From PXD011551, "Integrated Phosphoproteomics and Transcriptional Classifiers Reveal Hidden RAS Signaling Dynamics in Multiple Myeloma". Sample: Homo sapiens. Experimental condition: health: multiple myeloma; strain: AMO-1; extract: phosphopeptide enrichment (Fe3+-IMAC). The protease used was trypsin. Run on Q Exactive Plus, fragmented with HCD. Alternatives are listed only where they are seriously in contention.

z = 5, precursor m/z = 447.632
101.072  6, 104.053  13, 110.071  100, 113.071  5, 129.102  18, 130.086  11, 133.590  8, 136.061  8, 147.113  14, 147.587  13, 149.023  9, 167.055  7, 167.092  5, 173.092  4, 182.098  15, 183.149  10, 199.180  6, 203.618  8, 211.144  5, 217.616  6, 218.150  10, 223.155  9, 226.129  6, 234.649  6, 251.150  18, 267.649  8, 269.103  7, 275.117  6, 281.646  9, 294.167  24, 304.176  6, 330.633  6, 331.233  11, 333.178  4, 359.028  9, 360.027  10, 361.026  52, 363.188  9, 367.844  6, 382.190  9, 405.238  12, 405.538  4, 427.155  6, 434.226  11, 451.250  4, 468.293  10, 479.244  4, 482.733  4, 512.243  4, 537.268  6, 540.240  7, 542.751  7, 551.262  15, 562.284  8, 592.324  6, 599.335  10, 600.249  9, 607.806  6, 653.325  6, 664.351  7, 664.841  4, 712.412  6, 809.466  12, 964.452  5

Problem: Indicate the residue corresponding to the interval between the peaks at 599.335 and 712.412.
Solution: The match is leucine or isoleucine (L/I): gap 113.077, residue mass 113.084.

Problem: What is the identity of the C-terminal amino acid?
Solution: Lysine (K)

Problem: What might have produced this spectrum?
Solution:
  RHS[+79.9663]AQLSSDHIIPLMHLAK [confident]

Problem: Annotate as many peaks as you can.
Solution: 101.07 Q immonium, 104.05 M immonium, 110.07 H immonium, 129.10 y1-H2O, 130.09 y1-NH3, 147.11 y1, 147.59 b2^2, 182.10 b3-H3PO4^2, 183.15 int. IP-CO, 211.14 int. IP, 217.62 b4-H3PO4^2, 218.15 y2, 223.16 int. HI-CO, 234.65 y4^2, 251.15 int. HI, 281.65 b5-H3PO4^2, 294.17 b2, 330.63 b5^2, 331.23 y3, 363.19 b3-H3PO4, 382.19 int. LMH, 405.24 y7^2, 427.16 int. SSDH, 434.23 b4-H3PO4, 468.29 y4, 479.24 int. PLMH, 482.73 b9-H3PO4^2, 551.26 b10-H3PO4^2, 562.28 b5-H3PO4, 592.32 int. PLMHL, 599.34 y5, 600.25 b10^2, 607.81 b11-H3PO4^2, 664.35 b12-H3PO4^2, 712.41 y6, 809.47 y7, 964.45 b9-H3PO4

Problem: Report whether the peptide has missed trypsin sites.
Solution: Uncut after R1; total 1.

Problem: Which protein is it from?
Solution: Zinc finger protein 106 (ZNF106, Q9H2Y7), residues 935 to 953.

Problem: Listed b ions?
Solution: b2, b5 and b10.